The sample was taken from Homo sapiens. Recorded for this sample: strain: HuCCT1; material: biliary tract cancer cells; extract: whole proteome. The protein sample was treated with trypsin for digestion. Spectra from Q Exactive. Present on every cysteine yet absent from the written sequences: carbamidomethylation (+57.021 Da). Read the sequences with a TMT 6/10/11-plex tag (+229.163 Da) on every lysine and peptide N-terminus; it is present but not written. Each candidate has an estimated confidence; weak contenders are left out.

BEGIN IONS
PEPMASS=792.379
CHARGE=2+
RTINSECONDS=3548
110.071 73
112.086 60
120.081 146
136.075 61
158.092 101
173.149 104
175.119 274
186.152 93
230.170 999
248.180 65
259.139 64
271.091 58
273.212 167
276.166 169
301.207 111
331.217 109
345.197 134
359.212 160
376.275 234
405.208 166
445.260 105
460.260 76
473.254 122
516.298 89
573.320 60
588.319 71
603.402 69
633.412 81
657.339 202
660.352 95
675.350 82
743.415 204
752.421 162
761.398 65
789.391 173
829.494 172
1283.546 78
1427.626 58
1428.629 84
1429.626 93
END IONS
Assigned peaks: 230.17 [whole tag]; 175.12 [y1]; 789.39 [b7]; 276.17 [y2]; 273.21 [a1]; 405.21 [y3]; 120.08 [immonium F]; 301.21 [b1]; 445.26 [b3]; 158.09 [y1-NH3]; 660.35 [b6]; 516.30 [b4]; 1283.55 [y12]; 761.40 [a7]; 259.14 [y2-NH3]; 112.09 [immonium R-NH3]; 573.32 [b5]
Match: ASGAGSEFQDQ[Deamidated]TR (high, 99%)
Modifications: deamidation on Q11; Theoretical neutral mass: 1582.7426 Da; Bond coverage: 9 of 12; Protein's organism: Homo sapiens; Stretches of unproven order: S2-G3, F8-D10